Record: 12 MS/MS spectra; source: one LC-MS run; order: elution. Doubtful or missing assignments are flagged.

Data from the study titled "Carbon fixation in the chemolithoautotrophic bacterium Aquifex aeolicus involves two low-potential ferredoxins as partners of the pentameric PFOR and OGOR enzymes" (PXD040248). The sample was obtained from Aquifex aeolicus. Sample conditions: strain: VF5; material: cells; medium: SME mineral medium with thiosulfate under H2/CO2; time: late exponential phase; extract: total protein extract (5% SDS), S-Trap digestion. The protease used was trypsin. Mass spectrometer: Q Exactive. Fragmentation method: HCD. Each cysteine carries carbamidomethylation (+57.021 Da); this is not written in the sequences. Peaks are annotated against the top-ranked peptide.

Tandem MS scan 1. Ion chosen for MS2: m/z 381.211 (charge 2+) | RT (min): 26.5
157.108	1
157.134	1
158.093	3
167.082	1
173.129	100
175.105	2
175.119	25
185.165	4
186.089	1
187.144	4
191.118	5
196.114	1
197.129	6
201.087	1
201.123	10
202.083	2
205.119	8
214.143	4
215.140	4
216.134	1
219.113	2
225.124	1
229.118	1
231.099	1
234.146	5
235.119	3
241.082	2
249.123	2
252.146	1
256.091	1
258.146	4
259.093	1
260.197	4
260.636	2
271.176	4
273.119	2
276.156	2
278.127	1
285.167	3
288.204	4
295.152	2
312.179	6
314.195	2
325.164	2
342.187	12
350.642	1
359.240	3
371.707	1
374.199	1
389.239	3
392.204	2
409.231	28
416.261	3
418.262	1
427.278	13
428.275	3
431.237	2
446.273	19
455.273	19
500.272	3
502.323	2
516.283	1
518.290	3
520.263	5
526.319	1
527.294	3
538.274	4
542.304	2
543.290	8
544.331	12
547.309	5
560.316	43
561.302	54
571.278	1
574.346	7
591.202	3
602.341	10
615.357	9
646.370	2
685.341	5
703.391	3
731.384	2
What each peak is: no ion series assigned
Proposed peptide: no peptide assigned

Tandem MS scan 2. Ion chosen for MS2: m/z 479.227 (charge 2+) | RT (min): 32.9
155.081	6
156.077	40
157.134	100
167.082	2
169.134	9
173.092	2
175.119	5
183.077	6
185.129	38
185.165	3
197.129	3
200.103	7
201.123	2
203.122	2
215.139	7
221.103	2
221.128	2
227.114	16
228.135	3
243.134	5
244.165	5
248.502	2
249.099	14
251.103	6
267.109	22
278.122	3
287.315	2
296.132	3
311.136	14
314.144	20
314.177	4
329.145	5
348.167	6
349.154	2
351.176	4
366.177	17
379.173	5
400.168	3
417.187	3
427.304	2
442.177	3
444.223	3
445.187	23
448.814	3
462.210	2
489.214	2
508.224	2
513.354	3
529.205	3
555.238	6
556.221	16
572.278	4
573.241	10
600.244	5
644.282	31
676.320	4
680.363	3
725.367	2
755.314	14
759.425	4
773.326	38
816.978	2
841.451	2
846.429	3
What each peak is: no ion series assigned
Proposed peptide: unknown

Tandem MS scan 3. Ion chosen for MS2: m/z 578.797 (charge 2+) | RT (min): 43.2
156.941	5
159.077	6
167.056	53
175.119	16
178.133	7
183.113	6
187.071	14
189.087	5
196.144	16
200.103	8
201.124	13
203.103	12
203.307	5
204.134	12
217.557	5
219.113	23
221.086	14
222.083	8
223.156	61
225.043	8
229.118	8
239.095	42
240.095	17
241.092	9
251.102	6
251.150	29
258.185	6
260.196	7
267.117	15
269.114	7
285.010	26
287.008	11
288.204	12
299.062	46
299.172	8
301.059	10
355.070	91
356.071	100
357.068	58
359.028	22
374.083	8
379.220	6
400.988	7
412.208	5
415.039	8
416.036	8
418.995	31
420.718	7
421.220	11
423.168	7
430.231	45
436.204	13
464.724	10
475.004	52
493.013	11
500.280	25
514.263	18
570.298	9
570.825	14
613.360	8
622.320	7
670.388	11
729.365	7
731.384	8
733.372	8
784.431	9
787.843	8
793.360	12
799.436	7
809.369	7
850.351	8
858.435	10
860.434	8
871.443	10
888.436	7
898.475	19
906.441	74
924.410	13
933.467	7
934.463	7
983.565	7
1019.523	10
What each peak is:
- 436.204: y(4)+
- 793.360: y(7)+
- 906.441: y(8)+
- 1019.523: y(9)+
- 251.150: b(2)+
- 622.320: b(5)+
- 888.436: y(8)-H2O+
- 223.156: a(2)+
Proposed peptide: HILEEVSSDK - leaning, 75%

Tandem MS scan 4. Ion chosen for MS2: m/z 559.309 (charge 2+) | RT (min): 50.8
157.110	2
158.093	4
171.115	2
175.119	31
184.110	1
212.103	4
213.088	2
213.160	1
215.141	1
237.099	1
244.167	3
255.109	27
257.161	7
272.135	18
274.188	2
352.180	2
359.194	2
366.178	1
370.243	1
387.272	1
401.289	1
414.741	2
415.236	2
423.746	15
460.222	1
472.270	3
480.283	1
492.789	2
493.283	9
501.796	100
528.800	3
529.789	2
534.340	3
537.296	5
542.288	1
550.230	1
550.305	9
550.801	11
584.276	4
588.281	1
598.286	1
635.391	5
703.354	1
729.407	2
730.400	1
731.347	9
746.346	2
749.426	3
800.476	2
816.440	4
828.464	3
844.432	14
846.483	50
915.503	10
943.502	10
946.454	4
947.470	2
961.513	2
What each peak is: no ion series assigned
Proposed peptide: unknown

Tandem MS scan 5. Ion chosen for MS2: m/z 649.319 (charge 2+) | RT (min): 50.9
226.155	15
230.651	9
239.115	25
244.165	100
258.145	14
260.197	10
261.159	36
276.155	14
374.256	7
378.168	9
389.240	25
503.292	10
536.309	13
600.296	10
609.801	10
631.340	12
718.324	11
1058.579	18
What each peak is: no ion series assigned
Proposed peptide: unknown

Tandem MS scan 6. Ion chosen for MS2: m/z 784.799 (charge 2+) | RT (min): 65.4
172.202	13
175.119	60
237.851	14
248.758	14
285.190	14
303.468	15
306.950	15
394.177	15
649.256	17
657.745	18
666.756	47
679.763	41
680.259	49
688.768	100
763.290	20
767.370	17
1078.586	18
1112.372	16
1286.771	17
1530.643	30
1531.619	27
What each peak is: no ion series assigned
Proposed peptide: unidentified

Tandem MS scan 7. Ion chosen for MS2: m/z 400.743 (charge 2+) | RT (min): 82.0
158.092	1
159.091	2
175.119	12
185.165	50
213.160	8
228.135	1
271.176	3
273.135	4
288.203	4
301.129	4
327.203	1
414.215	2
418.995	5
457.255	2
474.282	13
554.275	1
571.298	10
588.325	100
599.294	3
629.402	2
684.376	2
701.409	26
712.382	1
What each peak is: no ion series assigned
Proposed peptide: no reliable match

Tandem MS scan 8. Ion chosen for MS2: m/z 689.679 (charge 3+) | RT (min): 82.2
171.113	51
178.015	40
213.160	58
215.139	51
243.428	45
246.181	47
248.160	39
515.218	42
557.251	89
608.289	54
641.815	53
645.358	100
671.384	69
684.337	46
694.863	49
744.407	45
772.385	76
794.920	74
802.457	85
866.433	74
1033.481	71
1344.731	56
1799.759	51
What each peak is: no ion series assigned
Proposed peptide: unassigned

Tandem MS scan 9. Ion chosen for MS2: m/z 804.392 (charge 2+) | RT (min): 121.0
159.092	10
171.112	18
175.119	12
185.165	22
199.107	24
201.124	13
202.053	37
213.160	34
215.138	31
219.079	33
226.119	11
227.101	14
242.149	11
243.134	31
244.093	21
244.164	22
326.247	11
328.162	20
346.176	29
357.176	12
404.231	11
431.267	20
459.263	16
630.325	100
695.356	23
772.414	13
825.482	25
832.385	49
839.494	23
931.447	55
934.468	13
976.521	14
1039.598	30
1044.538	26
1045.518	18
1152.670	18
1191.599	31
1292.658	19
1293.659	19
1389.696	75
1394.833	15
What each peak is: no ion series assigned
Proposed peptide: unassigned

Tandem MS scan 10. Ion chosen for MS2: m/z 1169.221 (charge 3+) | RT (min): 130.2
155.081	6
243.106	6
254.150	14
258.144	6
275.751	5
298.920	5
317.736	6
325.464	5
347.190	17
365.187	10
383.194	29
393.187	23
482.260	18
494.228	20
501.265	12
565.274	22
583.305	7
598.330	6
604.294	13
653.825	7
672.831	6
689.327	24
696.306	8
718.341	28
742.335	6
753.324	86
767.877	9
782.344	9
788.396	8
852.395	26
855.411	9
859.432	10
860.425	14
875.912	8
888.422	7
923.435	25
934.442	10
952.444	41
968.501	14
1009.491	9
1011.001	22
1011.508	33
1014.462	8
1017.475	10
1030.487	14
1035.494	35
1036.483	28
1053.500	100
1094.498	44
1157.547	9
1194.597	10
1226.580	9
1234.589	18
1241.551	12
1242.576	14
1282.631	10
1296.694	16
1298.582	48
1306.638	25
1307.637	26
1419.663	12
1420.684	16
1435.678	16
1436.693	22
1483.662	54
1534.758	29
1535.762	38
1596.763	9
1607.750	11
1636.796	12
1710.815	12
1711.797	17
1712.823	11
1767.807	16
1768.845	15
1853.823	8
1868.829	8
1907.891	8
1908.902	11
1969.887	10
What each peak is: no ion series assigned
Proposed peptide: unidentified

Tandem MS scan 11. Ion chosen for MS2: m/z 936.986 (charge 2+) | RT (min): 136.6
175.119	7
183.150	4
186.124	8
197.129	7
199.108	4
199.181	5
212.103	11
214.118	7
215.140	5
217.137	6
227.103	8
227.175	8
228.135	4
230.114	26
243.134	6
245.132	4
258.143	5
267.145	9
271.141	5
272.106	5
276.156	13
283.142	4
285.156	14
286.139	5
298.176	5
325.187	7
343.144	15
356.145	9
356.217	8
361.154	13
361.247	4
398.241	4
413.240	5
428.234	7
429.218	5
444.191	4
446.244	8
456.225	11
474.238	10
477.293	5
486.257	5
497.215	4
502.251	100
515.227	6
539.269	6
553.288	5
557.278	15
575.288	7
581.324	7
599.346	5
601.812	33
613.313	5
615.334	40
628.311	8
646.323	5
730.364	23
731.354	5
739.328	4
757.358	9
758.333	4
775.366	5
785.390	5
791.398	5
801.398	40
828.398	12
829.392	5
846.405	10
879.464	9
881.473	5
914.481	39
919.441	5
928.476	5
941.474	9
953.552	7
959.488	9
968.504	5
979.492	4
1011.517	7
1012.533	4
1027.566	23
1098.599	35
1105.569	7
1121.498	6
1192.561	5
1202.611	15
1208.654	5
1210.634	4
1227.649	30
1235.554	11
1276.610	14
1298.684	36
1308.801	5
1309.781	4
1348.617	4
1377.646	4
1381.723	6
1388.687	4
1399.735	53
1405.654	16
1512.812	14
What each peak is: no ion series assigned
Proposed peptide: unknown

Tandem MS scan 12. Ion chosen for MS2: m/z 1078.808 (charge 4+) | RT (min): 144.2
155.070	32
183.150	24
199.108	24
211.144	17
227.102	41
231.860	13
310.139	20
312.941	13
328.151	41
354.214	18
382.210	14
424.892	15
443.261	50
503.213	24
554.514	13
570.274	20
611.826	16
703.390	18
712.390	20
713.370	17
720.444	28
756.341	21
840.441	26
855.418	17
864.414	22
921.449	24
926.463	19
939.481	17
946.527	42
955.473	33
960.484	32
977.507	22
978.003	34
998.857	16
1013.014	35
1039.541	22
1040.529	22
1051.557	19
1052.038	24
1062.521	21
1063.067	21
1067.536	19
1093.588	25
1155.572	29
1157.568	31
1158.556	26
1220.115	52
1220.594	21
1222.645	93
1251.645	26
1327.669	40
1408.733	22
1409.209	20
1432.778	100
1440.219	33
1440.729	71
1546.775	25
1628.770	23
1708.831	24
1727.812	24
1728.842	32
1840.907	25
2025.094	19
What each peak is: no ion series assigned
Proposed peptide: unknown